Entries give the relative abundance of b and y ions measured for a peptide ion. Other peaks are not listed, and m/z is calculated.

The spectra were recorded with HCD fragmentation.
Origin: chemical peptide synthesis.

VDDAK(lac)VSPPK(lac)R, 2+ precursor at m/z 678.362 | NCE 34
-----
175.1190[214] "y1"
215.1026[61] "b2"
330.1296[161] "b3"
375.2350[19] "y2"
401.1667[72] "b4"
472.2878[46] "y3"
569.3406[499] "y4"
601.2828[94] "b5"
656.3726[999] "y5"
755.4410[697] "y6"
955.5571[279] "y7"
1026.5942[51] "y8"
1141.6212[60] "y9"
1256.6481[42] "y10"
-----

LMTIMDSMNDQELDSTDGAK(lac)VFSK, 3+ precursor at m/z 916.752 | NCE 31
-----
147.1128[324] "y1"
234.1448[475] "y2"
245.1318[664] "b2"
346.1795[531] "b3"
381.2133[913] "y3"
480.2816[329] "y4"
680.3978[213] "y5"
751.4349[30] "y6"
808.4564[104] "y7"
923.4833[999] "y8"
1024.5310[168] "y9"
1111.5630[290] "y10"
1226.5900[169] "y11"
1468.7166[215] "y13"
-----

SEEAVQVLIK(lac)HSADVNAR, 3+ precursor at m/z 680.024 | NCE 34
-----
175.1190[164] "y1"
217.0819[999] "b2"
246.1561[31] "y2"
346.1245[420] "b3"
360.1990[62] "y3"
417.1616[331] "b4"
435.2148[166] "y8²⁺"
459.2674[361] "y4"
516.2300[63] "b5"
535.2729[263] "y9²⁺"
574.2944[114] "y5"
591.8149[170] "y10²⁺"
644.2886[24] "b6"
645.3315[161] "y6"
648.3569[292] "y11²⁺"
697.8912[258] "y12²⁺"
732.3635[634] "y7"
761.9205[179] "y13²⁺"
811.4547[199] "y14²⁺"
846.9732[137] "y15²⁺"
869.4224[990] "y8"
911.4945[157] "y16²⁺"
1069.5385[700] "y9"
1182.6226[426] "y10"
1295.7067[365] "y11"
1394.7750[116] "y12"
1522.8336[16] "y13"
-----

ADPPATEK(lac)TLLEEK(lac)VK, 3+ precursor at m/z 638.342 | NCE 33
-----
147.1128[278] "y1"
187.0713[201] "b2"
246.1812[111] "y2"
284.1241[39] "b3"
381.1768[44] "b4"
409.2369[51] "y6²⁺"
446.2973[207] "y3"
575.3399[380] "y4"
704.3825[810] "y5"
815.4509[70] "y13²⁺"
817.4666[999] "y6"
863.9773[283] "y14²⁺"
882.4203[60] "b8"
930.5506[328] "y7"
983.4680[175] "b9"
1031.5983[250] "y8"
1096.5521[101] "b10"
1461.8047[45] "y11"
-----

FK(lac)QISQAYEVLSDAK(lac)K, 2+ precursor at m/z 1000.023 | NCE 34
-----
147.1128[58] "y1"
347.2289[235] "y2"
348.1918[999] "b2"
418.2660[239] "y3"
476.2504[617] "b3"
533.2930[139] "y4"
589.3344[100] "b4"
620.3250[391] "y5"
676.3665[24] "b5"
733.4091[274] "y6"
791.3934[43] "b13²⁺"
832.4775[173] "y7"
875.4622[26] "b7"
961.5201[182] "y8"
1124.5834[271] "y9"
1195.6205[228] "y10"
1323.6791[105] "y11"
1410.7111[421] "y12"
1523.7952[146] "y13"
1651.8538[67] "y14"
1652.8167[129] "b14"
-----